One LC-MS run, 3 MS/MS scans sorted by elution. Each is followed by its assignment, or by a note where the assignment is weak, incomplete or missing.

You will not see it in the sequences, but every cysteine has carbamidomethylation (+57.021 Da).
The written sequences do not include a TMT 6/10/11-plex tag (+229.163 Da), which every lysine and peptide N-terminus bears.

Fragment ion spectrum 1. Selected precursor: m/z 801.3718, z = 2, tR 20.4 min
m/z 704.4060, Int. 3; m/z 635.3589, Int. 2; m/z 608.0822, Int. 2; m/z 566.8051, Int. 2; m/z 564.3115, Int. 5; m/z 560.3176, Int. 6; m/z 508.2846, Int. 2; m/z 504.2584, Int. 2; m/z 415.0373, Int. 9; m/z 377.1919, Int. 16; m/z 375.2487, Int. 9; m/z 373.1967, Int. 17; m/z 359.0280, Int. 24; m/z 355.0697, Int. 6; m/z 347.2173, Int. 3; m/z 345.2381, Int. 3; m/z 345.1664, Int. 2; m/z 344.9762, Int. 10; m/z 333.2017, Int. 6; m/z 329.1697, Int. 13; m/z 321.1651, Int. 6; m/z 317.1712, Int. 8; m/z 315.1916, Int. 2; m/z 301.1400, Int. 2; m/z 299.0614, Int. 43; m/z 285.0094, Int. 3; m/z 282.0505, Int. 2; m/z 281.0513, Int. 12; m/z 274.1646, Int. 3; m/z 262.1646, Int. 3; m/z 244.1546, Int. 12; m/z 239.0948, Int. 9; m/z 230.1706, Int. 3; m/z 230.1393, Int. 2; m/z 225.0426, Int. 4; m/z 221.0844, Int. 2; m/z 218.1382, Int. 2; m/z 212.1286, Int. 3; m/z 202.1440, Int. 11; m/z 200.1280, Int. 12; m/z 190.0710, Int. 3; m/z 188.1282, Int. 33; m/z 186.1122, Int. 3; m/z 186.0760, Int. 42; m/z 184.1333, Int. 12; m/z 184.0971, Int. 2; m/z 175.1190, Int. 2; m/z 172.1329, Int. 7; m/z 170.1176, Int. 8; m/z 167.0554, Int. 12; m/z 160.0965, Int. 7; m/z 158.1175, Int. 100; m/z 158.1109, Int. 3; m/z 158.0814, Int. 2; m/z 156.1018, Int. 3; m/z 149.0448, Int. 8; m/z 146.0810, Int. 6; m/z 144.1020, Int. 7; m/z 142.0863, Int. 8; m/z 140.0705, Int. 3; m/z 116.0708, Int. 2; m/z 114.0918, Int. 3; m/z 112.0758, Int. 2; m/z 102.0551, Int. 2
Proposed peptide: no reliable match

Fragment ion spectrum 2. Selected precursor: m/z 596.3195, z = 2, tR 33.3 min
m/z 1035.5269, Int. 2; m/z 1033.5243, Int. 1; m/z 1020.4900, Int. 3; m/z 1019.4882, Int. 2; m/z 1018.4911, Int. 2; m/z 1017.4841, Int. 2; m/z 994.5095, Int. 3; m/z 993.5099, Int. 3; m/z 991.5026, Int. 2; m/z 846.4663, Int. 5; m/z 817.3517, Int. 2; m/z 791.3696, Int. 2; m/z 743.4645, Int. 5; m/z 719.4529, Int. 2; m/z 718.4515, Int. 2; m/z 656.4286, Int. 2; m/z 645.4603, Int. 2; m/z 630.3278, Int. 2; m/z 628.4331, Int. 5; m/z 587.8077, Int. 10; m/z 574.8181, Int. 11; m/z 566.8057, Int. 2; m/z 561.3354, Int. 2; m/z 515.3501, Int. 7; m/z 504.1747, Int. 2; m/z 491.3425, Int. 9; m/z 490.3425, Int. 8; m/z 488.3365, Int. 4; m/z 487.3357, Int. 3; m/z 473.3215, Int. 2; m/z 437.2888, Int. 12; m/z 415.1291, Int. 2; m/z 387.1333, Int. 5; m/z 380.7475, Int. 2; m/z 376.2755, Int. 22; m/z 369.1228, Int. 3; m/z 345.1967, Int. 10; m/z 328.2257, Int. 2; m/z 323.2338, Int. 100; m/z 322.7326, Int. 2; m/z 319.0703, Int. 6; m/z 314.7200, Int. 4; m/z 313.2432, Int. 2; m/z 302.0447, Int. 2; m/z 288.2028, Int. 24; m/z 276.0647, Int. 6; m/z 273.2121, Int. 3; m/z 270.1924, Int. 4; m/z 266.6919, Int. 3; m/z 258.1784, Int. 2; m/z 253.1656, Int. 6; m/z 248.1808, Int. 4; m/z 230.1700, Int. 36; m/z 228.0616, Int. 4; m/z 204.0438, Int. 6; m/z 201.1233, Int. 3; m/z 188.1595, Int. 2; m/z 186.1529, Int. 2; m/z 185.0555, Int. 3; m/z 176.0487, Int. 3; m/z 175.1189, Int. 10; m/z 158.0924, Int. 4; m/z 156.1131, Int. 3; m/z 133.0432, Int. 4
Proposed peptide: not identified

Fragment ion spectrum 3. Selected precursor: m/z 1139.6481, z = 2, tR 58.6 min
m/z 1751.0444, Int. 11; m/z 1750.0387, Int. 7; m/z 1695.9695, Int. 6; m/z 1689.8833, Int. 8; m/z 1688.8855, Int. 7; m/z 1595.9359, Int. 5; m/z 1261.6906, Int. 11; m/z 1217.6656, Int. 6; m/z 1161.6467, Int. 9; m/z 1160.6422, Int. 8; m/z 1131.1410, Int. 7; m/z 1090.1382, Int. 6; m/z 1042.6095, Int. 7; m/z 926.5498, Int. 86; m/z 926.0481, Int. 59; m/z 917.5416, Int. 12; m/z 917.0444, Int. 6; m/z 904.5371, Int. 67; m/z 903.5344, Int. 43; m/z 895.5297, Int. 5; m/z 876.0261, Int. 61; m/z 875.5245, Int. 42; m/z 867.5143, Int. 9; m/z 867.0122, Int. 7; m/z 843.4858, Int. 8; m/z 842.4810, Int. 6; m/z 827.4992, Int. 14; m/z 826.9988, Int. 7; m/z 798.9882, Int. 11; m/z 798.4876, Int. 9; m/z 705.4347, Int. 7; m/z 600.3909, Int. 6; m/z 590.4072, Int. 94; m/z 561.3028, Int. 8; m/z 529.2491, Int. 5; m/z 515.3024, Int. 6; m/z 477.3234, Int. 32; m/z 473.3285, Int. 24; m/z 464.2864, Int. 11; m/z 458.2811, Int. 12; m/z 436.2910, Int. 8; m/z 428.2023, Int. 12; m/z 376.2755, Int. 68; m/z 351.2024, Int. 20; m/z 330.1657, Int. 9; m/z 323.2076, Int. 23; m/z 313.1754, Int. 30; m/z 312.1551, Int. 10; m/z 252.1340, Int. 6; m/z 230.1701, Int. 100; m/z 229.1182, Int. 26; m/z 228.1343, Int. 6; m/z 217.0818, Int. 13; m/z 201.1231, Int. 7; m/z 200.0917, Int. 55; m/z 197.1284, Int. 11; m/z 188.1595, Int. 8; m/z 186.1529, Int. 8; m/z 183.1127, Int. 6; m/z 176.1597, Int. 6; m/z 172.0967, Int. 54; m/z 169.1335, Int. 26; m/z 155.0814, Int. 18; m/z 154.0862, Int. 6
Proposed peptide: unknown

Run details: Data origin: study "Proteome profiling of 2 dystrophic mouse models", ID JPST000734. Source organism: Mus musculus. Muscle cryosections lysed in SDS, filter-aided digestion with trypsin, TMT10plex labelling, IPG-IEF pH 3.7-4.9 peptide fractionation; nanoLC C18 with DMSO/formic acid gradient, Q Exactive data-dependent top-5 HCD. Conditions of this sample: strain: C57BL/6 background; material: tibialis anterior muscle; health: mixed: healthy and Duchenne muscular dystrophy models; time: 16 weeks of age; multiplexed genotypes: wild type, mdx, mdx52 (3 mice each); fraction: IEF fraction 16. Digested with trypsin. Acquisition details: instrument Q Exactive, fragmentation HCD.